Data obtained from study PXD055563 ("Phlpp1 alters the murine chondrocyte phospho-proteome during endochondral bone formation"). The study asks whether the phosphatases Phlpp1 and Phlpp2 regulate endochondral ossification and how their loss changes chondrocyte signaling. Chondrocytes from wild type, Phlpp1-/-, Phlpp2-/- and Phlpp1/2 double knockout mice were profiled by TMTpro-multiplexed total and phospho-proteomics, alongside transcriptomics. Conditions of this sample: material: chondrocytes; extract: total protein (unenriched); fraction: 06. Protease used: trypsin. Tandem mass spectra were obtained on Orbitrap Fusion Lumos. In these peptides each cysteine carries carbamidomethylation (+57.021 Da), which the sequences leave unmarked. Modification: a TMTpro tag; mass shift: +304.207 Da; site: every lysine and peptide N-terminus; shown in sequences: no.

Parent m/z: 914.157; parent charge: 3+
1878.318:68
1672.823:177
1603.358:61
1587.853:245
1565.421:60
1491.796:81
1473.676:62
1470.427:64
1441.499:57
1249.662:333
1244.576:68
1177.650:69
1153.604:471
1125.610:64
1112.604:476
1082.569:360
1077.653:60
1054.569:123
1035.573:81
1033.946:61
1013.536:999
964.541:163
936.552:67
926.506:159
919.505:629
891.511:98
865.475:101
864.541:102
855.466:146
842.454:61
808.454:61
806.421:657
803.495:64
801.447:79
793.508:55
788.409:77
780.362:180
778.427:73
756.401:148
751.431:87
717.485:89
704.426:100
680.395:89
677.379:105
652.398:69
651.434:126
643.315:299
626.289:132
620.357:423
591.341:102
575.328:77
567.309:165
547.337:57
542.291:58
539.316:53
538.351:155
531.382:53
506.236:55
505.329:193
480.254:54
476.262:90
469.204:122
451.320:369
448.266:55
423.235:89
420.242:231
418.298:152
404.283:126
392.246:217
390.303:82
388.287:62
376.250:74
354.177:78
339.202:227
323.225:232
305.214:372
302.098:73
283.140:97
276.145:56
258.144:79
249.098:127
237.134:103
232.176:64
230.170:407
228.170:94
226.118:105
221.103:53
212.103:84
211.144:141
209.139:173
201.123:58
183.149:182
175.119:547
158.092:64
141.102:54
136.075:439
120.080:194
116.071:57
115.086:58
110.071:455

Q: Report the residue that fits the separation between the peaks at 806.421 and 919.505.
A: The residue matching the gap of 113.084 is leucine or isoleucine (L/I), residue mass 113.084.

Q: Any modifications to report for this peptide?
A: Yes. Modification(s): deamidation on N3.

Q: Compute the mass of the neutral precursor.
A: From (m/z − 1.00728) × 3 we get 2739.449 Da.

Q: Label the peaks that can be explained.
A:
| m/z | ion |
|---|---|
| 175.12 | y1 |
| 643.32 | y7 |
| 756.40 | y8 |
| 855.47 | y9 |
| 926.51 | y10 |
| 1013.54 | y11 |
| 1112.60 | y12 |
| 1249.66 | y13 |
| 1587.85 | y16 |
| 392.25 | b1 |
| 505.33 | b2 |
| 620.36 | b3 |
| 677.38 | b4 |
| 806.42 | b5 |
| 919.51 | b6 |
| 1082.57 | b7 |
| 1153.60 | b8 |
| 1491.80 | b11 |
| 158.09 | y1-NH3 |
| 626.29 | y7-NH3 |
| 788.41 | b5-H2O |
| 778.43 | a5 |
| 891.51 | a6 |
| 1054.57 | a7 |
| 1125.61 | a8 |
| 183.15 | int(PL-CO) |
| 209.14 | int(HV-CO) |
| 211.14 | int(PL) |
| 212.10 | int(PGG) |
| 237.13 | int(HV) |
| 258.14 | int(VSA) |
| 283.14 | int(PGGA) |
| 302.10 | int(N[Deamidated]GE) |
| 339.20 | int(PLQ) |
| 354.18 | int(PGGAA) |
| 469.20 | int(PGGAAD) |
| 476.26 | int(PLQH) |
| 575.33 | int(PLQHV) |
| 110.07 | Imm-H |
| 136.08 | Imm-Y |
| 305.21 | cleaved tag |

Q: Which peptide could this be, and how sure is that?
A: SIN[Deamidated]GELYAPLQHVSAVLPGGAADR
Reliability: 99%

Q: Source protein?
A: Sorting nexin-27 (Snx27, Q3UHD6), residues 67 to 90.

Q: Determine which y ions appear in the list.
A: y1, y7, y8, y9, y10, y11, y12, y13 and y16.